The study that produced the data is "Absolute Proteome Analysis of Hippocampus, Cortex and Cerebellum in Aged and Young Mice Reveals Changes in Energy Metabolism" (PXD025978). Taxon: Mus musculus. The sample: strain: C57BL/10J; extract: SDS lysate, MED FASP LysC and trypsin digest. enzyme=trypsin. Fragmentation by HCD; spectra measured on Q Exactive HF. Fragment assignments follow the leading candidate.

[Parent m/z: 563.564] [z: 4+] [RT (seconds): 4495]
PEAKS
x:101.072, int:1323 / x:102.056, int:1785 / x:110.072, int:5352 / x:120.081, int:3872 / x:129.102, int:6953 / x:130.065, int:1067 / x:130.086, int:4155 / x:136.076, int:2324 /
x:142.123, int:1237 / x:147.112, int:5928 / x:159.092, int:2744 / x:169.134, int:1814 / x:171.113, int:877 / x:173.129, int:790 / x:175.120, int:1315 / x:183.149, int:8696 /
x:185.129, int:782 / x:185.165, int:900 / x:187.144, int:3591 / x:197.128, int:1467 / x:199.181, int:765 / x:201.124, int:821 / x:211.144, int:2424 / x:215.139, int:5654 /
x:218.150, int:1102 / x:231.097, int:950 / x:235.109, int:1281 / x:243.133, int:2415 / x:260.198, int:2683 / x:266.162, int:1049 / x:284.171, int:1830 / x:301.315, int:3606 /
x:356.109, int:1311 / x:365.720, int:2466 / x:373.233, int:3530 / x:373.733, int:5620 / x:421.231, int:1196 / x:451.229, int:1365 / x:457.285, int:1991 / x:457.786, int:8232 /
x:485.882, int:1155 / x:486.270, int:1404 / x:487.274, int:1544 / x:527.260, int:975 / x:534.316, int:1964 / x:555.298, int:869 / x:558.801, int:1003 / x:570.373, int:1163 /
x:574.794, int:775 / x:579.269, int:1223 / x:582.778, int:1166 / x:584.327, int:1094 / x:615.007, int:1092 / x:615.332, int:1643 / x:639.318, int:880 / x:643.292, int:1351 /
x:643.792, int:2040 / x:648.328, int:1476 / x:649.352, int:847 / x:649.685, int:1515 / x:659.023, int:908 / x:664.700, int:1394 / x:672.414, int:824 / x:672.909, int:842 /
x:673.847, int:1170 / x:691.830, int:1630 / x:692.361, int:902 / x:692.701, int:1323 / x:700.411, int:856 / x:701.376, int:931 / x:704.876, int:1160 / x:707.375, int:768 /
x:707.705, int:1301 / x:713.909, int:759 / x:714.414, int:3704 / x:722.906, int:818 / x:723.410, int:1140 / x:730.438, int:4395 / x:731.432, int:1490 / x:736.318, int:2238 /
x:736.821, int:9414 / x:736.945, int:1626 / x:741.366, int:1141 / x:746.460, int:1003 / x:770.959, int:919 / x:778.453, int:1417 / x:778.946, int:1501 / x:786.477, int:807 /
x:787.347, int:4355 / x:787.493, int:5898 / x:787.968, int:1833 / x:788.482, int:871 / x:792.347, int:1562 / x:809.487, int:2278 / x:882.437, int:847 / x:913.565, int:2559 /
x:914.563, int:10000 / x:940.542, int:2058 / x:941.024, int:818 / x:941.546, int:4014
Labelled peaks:
147.112: y1 +K
284.171: y2 +H
421.231: y3 +H
534.316: y4 +L
730.438: y6 +PV
365.720: y6²⁺
809.487: y14²⁺
940.542: y16²⁺ +DF
243.133: b2 +IE
648.328: b11²⁺
704.876: b12²⁺ +L
129.102: y1-H2O
130.086: y1-NH3
266.162: y2-H2O
639.318: b11-H2O²⁺
215.139: a2
584.327: internal PVLHH
102.056: imm(E)
110.072: imm(H)
120.081: imm(F)
Call: IEEDFPHIRSALLPVLHHK - confident
Elemental formula: C104H163N29O27 | Intensity explained: 27% | Backbone bonds with an ion: 10 of 18 | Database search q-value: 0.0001 | Protein match: Sister chromatid cohesion protein PDS5 homolog B (Pds5b, Q4VA53) | Position in protein: 699-717 | Taxon: Mus musculus | Neutral mass: 2250.227 Da | Order not fixed by the main ion series: I1-E2, D4-F5, P6-A11, P14-V15